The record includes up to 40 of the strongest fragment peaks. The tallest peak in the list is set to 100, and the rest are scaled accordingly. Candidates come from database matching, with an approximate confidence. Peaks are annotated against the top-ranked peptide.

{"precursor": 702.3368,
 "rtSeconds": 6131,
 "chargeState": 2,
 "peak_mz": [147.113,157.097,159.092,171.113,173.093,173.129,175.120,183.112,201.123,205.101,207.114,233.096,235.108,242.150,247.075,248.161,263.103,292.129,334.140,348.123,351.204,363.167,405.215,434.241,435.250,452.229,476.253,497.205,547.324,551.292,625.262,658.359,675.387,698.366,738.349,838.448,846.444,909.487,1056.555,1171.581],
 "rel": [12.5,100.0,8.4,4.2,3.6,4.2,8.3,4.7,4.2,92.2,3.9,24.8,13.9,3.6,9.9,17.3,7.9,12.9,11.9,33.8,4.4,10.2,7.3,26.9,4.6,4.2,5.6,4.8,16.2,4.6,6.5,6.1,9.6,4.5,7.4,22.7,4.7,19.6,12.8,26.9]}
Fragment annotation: 147.113 [y1 +K], 248.161 [y2 +T], 434.241 [y3 +W], 547.324 [y4 +L], 675.387 [y5 +Q], 838.448 [y6 +Y], 909.487 [y7 +A], 1056.555 [y8 +F], 1171.581 [y9 +D], 233.096 [b2 +TM], 348.123 [b3 +D], 658.359 [y5-NH3], 205.101 [a2], 207.114 [internal-AY-CO], 235.108 [internal-AY], 242.150 [internal-QL], 247.075 [internal-MD], 263.103 [internal-DF], 292.129 [internal-YQ], 334.140 [internal-DFA], 363.167 [internal-AYQ], 405.215 [internal-YQL], 476.253 [internal-AYQL], 497.205 [internal-DFAY], 159.092 [imm(W)]
Possible sequences: {"TMDFAYQLWTK": "99%"}
Mods: none
Elemental formula: C66H94N14O18S
Monoisotopic mass: 1402.6591 Da
Precursor mass error: -0.1 ppm
Share of listed intensity explained: 71%
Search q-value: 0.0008
Measured neutral mass: 1402.659 Da
Stretches of unproven order: T1-M2

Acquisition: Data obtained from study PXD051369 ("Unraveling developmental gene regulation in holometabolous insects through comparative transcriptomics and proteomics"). The sample under study is from Bombyx mori. The proteins underwent trypsin digestion. Peptides were fragmented with HCD and the spectra were recorded on Orbitrap Exploris 480.